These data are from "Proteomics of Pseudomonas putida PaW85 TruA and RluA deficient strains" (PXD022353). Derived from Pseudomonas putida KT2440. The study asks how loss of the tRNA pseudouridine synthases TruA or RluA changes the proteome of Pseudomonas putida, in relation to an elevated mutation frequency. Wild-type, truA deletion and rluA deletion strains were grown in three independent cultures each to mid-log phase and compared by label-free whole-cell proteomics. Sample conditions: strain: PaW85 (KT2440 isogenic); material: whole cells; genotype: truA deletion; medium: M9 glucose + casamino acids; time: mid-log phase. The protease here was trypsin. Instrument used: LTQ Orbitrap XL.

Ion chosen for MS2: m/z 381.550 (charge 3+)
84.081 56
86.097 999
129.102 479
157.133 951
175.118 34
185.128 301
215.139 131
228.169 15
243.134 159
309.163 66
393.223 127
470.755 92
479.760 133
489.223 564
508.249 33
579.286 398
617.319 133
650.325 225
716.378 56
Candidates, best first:
#1 AIELVKPGC[+57.0215]R (0.85)
#2 AIEIVKPGC[+57.0215]R (0.10)
Leucine and isoleucine cannot be told apart here.
Modified residues: carbamidomethylation on C9
Elemental formula: C49H87N15O14S
Calculated mass: 1141.6278 Da
Matched intensity: 75%
Cleavages seen: 5 of 9
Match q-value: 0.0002
Protein match: Methionine aminopeptidase (map, Q88MI1)
Observed mass: 1141.628 Da
Peak labels for the leading candidate:
175.118  y1
489.223  y4
617.319  y5
309.163  y5 2+
716.378  y6
479.760  y8 2+
185.128  b2
470.755  y8-H2O 2+
157.133  a2
215.139  int IE-CO
228.169  int VK
243.134  int IE
84.081  K-NH3 immonium
86.097  L/I immonium